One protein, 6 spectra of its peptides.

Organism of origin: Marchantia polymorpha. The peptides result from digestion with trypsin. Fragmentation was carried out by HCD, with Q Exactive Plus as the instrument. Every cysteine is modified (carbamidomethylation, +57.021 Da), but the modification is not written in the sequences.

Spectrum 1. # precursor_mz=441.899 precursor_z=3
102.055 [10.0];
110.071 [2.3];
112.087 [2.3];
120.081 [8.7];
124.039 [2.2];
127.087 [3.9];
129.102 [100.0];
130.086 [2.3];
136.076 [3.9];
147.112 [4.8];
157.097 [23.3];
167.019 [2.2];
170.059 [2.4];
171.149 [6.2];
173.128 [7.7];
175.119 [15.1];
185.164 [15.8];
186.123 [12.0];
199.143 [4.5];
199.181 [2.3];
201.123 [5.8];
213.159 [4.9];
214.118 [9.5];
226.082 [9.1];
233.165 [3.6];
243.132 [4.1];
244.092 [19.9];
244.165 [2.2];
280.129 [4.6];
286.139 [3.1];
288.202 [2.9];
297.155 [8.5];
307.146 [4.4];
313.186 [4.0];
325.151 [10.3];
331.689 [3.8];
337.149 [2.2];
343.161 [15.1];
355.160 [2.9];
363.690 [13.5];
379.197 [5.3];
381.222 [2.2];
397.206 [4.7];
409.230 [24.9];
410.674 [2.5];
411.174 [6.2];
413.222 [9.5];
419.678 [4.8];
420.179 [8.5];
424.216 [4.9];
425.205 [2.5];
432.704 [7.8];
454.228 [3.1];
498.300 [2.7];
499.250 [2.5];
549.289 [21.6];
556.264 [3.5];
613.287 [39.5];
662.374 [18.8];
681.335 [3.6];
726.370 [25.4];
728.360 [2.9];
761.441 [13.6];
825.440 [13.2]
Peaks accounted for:
175.119,y1
409.230,y3
556.264,y4
613.287,y5
307.146,y5^2
726.370,y6
363.690,y6^2
825.440,y7
413.222,y7^2
157.097,b2
286.139,b3
499.250,b5
549.289,y5-64
662.374,y6-64
331.689,y6-64^2
761.441,y7-64
381.222,y7-64^2
129.102,a2
171.149,int(VV-28)
185.164,int(VI-28)
186.123,int(NV-28)
199.143,int(VV)
213.159,int(VI)
214.118,int(NV)
226.082,int(EN-18)
244.092,int(EN)
313.186,int(NVV)
325.151,int(VEN-18)
343.161,int(VEN)
102.055,immonium E
110.071,immonium H
112.087,immonium R-17
Best hit: GVENVVIGM[+15.9949]PHR, 99%

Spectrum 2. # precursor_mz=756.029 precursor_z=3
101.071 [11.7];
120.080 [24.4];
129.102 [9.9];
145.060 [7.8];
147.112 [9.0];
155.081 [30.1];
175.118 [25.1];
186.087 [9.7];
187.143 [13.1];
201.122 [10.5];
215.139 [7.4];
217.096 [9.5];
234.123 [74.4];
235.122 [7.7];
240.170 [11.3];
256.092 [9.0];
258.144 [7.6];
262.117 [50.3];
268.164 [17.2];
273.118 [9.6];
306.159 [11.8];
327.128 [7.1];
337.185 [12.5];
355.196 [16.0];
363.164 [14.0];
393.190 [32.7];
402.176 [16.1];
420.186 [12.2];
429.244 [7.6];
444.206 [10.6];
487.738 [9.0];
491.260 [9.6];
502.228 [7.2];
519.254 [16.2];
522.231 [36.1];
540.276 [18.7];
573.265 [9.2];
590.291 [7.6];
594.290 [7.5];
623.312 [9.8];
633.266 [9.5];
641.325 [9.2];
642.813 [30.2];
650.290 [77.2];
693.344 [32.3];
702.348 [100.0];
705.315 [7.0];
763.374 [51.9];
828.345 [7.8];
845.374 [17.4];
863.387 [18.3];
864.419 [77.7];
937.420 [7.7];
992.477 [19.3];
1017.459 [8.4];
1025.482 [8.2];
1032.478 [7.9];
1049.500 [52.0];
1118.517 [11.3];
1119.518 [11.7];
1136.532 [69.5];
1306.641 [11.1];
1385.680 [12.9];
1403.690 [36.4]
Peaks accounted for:
175.118,y1
306.159,y2
393.190,y3
522.231,y4
650.290,y5
763.374,y6
864.419,y7
992.477,y8
1049.500,y9
1136.532,y10
1306.641,y12
1403.690,y13
702.348,y13^2
262.117,b2
363.164,b3
420.186,b4
519.254,b5
590.291,b6
705.315,b7
863.387,b9
1017.459,b11
633.266,y5-17
487.738,y8-18^2
1032.478,y9-17
1118.517,y10-18
1385.680,y13-18
693.344,y13-18^2
402.176,b4-18
502.228,b5-17
573.265,b6-17
845.374,b9-18
234.123,a2
491.260,a5
145.060,int(SG)
155.081,int(PG)
186.087,int(GQ)
187.143,int(TI-28)
201.122,int(LS)
215.139,int(TI)
258.144,int(TGV)
268.164,int(PGL)
273.118,int(SGQ)
355.196,int(PGLS)
540.276,int(PGLSGQ)
101.071,immonium Q
120.080,immonium F
1119.518,y10-18 M+1
Best hit: NFTGVADSAPGLSGQTIQESMR, 99%

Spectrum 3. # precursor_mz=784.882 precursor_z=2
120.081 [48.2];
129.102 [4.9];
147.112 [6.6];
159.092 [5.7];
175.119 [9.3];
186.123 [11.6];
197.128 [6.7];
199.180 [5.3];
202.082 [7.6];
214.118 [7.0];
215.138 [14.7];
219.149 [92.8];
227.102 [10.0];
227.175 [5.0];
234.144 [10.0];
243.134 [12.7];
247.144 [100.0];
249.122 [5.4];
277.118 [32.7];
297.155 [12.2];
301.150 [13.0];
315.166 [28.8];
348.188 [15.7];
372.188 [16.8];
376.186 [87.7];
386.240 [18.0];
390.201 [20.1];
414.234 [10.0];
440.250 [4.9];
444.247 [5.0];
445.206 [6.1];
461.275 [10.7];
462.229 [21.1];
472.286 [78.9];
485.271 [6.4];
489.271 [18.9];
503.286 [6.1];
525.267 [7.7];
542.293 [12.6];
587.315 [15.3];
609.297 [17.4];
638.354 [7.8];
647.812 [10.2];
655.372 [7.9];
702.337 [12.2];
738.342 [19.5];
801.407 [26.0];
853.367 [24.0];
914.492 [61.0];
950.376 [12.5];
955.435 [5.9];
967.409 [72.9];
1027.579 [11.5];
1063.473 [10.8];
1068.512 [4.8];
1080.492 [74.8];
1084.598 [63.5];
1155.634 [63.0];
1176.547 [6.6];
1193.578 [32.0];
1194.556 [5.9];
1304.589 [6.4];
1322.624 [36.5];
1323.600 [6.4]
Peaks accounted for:
147.112,y1
234.144,y2
348.188,y3
462.229,y4
609.297,y5
738.342,y6
853.367,y7
967.409,y8
1080.492,y9
1193.578,y10
1322.624,y11
247.144,b2
376.186,b3
489.271,b4
129.102,y1-18
445.206,y4-17
950.376,y8-17
1063.473,y9-17
1176.547,y10-17
219.149,a2
461.275,a4
199.180,int(IL-28)
202.082,int(NS)
215.138,int(EI-28)
227.175,int(IL)
243.134,int(EI)
249.122,int(FE-28)
277.118,int(FE)
390.201,int(FEI)
503.286,int(FEIL)
120.081,immonium F
Best hit: VFEILNDEFNNSK, 99%
Probable co-eluting peptide: ISNVAGIIVDDPSLR (2+, m/z 784.94): y1 175.119, b3 315.166, b4 414.234, y4 472.286, b5 485.271, b6 542.293, y5 587.315, b7 655.372, y6 702.337, y7 801.407, y8 914.492, y9 1027.579, y10 1084.598, y11 1155.634

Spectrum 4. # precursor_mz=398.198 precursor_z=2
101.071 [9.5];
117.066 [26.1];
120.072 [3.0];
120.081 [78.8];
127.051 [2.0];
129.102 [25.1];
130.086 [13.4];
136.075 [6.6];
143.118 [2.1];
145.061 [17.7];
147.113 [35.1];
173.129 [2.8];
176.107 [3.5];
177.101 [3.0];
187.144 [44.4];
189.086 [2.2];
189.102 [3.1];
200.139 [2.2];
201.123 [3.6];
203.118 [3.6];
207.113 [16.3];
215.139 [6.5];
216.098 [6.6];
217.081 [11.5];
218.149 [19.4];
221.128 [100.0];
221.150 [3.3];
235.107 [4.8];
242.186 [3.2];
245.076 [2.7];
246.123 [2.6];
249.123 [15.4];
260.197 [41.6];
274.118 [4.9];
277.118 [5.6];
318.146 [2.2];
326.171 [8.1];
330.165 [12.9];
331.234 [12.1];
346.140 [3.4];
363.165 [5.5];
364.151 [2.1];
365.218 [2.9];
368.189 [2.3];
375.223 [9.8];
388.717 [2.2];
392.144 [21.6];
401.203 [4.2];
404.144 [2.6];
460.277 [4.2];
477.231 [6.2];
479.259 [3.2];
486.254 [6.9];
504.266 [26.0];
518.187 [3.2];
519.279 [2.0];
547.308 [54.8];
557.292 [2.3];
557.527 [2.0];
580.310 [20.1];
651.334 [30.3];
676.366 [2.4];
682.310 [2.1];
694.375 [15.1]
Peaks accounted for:
147.113,y1
260.197,y2
375.223,y3
504.266,y4
651.334,y5
326.171,y5^2
145.061,b2
129.102,y1-18
130.086,y1-17
242.186,y2-18
486.254,y4-18
127.051,b2-18
274.118,b3-18
518.187,b5-18
117.066,a2
346.140,int(SFE-18)
364.151,int(SFE)
392.144,int(FED)
120.081,immonium F
Best hit: GSFEDIK, 99%
Probable co-eluting peptide: TFSELAK (2+, m/z 398.22): y2 218.149, b2 249.123, y3 331.234, y4 460.277, y5 547.308, y6 694.375

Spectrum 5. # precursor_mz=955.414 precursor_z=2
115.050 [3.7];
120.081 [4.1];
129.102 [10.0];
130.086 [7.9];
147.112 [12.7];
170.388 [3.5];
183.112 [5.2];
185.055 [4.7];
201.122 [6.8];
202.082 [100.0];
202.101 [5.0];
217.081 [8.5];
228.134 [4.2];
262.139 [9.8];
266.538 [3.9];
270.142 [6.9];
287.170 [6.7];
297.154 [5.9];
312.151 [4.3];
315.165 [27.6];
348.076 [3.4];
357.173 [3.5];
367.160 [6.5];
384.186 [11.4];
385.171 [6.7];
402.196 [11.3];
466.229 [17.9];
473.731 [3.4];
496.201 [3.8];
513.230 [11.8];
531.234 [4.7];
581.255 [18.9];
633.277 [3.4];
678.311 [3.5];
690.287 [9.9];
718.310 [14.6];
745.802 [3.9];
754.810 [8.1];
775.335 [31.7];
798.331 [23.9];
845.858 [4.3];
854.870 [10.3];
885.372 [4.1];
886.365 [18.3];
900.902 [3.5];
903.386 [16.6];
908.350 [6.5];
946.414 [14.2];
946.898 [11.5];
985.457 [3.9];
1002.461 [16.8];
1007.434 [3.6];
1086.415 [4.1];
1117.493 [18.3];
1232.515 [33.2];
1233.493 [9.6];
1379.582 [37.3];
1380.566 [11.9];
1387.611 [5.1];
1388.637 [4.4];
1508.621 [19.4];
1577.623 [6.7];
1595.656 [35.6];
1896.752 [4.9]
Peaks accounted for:
147.112,y1
262.139,y2
466.229,y4
581.255,y5
718.310,y6
775.335,y7
903.386,y8
1002.461,y9
1117.493,y10
1232.515,y11
1379.582,y12
690.287,y12^2
1508.621,y13
754.810,y13^2
1595.656,y14
798.331,y14^2
854.870,y15^2
202.082,b2
315.165,b3
402.196,b4
531.234,b5
678.311,b6
908.350,b8
1007.434,b9
129.102,y1-18
130.086,y1-17
885.372,y8-18
886.365,y8-17
745.802,y13-18^2
845.858,y15-18^2
185.055,b2-17
297.154,b3-18
384.186,b4-18
385.171,b4-17
513.230,b5-18
287.170,a3
946.414,precursor-18^2
946.898,precursor-17^2
183.112,int(LS-18)
201.122,int(LS)
217.081,int(SE)
228.134,int(NL)
120.081,immonium F
Best hit: SNLSEFDDVQGHDGFDK, 99%

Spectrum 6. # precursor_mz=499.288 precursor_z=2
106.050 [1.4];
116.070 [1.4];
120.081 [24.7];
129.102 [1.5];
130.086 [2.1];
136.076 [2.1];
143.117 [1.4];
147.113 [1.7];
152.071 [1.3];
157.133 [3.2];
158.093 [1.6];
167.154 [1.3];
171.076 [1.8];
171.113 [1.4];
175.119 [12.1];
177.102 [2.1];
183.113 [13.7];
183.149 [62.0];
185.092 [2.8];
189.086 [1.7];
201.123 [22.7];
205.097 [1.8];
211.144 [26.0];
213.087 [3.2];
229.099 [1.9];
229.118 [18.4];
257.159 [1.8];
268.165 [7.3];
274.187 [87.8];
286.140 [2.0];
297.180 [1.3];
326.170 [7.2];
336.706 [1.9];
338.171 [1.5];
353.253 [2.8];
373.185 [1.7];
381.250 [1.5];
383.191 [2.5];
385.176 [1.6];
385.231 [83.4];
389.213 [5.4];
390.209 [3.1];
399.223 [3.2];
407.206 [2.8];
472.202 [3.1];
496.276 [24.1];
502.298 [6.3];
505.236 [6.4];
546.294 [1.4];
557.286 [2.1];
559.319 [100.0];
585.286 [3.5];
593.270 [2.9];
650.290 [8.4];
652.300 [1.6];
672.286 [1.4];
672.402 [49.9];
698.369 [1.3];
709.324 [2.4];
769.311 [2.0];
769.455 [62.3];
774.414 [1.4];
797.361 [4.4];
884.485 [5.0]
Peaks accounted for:
175.119,y1
274.187,y2
389.213,y3
502.298,y4
559.319,y5
672.402,y6
336.706,y6^2
769.455,y7
385.231,y7^2
884.485,y8
229.118,b2
326.170,b3
496.276,b5
158.093,y1-17
257.159,y2-17
201.123,a2
143.117,int(LG-28)
171.113,int(LG)
183.149,int(PL-28)
185.092,int(DP-28)
211.144,int(PL)
213.087,int(DP)
268.165,int(PLG)
286.140,int(GLD)
381.250,int(PLGL)
383.191,int(DPLG)
399.223,int(LGLD)
Best hit: LDPLGLDVR, 99%

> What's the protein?
2-oxoglutarate dehydrogenase, mitochondrial (AXG93_4188s1010, A0A176WDE6).

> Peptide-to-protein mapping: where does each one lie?
NFTGVADSAPGLSGQTIQESMR (118-139), LDPLGLDVR (157-165), GVENVVIGMPHR (305-316), VFEILNDEFNNSK (570-582), SNLSEFDDVQGHDGFDK (873-889), GSFEDIK (995-1001).

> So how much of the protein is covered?
Together they cover 80 out of 1049 residues (8%).